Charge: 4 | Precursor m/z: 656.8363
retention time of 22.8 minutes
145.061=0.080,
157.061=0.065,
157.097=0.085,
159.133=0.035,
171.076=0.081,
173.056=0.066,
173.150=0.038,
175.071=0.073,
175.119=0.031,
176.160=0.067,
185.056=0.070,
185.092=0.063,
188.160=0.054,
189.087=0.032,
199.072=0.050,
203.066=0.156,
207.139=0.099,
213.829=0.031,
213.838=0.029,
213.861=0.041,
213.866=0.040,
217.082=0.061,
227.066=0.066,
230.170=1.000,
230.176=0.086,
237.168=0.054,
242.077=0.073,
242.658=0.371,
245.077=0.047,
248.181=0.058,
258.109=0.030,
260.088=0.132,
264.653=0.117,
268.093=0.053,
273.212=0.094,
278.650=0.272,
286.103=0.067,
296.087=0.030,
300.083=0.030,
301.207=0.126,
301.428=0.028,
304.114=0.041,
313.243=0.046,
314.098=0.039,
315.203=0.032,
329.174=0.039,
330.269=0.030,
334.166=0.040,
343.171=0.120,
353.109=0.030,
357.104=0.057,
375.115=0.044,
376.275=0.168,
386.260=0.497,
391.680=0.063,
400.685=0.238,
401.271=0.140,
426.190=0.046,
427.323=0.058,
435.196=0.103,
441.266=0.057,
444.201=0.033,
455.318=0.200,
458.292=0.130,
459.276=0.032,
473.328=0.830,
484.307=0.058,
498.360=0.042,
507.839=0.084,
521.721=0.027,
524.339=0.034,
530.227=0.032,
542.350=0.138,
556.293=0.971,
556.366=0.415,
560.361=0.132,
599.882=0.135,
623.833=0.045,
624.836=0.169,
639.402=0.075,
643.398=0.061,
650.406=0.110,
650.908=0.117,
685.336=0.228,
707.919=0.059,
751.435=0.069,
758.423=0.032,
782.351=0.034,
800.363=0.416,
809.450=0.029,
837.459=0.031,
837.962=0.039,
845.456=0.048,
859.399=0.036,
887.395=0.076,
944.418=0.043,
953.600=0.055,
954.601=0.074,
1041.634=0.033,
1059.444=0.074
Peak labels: 230.170 tag ion | 556.293 b4-CH4SO | 473.328 y2 | 800.363 b6-CH4SO | 556.366 y6 2+ | 685.336 b5-CH4SO | 455.318 y2-H2O | 376.275 y1 | 542.350 y3-H2O | 599.882 y7 2+ | 260.088 DSG internal | 560.361 y3 | 301.207 b1 | 650.908 y8 2+ iso1 | 650.406 y8 2+ | 273.212 a1 | 507.839 y5 2+ | 887.395 b7-CH4SO | 639.402 y4-H2O | 1059.444 b9-CH4SO | 242.077 DSG-H2O internal | 751.435 y10 2+ | 286.103 SDT-H2O internal | 643.398 TSPK[TMT6plex] internal | 707.919 y9 2+ | 441.266 b3-CH4SO | 237.168 y2 2+ | 375.115 DSGD internal | 944.418 b8-CH4SO | 304.114 SDT internal | 837.962 y12 2+ iso1 | 837.459 y12 2+
Proposed peptides: {"[TMT6plex]-AM[Oxidation]GDEDSGDSDTSPK[TMT6plex]PSPK[TMT6plex]": "90%"}
Formula: C100[13C]12H181N24[15N]3O42S
Calculated monoisotopic mass: 2623.2892 Da
Precursor error: +10.2 ppm
Intensity explained: 55%
Bonds covered: 11 of 18
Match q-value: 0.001
Observed mass: 2623.316 Da
Stretches of unproven order: M2-S7, G8-D9, K15-P16

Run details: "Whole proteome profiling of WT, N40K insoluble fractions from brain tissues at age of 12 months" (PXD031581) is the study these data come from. Biological source: Mus musculus. The sample: run type: fraction series; material: hippocampus; time: 12 months of age; extract: RIPA-insoluble fraction (8 M urea, 2% SDS); tmt mix: wild type and N40K transgenic; fraction: 33. The peptides come from proteins digested with trypsin. Instrument = Q Exactive HF; fragmentation = HCD.